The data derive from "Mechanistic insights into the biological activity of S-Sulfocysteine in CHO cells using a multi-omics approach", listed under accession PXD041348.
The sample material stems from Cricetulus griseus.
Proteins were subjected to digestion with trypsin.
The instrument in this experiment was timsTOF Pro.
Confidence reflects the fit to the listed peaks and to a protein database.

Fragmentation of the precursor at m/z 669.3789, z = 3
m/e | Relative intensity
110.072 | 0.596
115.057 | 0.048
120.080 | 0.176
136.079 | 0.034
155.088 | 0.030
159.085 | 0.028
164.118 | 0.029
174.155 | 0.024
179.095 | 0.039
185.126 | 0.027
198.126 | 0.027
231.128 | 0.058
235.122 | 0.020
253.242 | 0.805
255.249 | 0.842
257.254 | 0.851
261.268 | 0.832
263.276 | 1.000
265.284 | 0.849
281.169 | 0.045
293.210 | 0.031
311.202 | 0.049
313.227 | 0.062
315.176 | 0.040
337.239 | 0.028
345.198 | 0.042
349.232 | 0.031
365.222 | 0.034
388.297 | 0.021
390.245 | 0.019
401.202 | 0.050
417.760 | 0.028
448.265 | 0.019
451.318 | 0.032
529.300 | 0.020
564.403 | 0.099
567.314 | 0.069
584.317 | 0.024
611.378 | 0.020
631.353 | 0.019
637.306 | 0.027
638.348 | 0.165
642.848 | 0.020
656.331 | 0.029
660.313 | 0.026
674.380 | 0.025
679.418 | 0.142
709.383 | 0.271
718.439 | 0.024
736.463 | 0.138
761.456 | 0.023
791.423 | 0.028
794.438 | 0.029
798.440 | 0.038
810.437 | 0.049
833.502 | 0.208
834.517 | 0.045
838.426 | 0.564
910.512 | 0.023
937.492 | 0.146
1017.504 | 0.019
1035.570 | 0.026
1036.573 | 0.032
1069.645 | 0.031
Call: [TMTpro]-DFAAEVVHPGDLK[TMTpro], 0.99
Backbone bonds with an ion: 11 of 12
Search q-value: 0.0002
Order not shown by the fragments: D1-F2
Fragment annotation:
| m/z | ion |
|---|---|
| 451.318 | y(1) |
| 564.403 | y(2) |
| 679.418 | y(3) |
| 736.463 | y(4) |
| 833.502 | y(5) |
| 1069.645 | y(7) |
| 567.314 | b(2) |
| 638.348 | b(3) |
| 709.383 | b(4) |
| 838.426 | b(5) |
| 937.492 | b(6) |
| 1036.573 | b(7) |
| 718.439 | y(4)-H2O |
| 110.072 | H immonium |
| 120.080 | F immonium |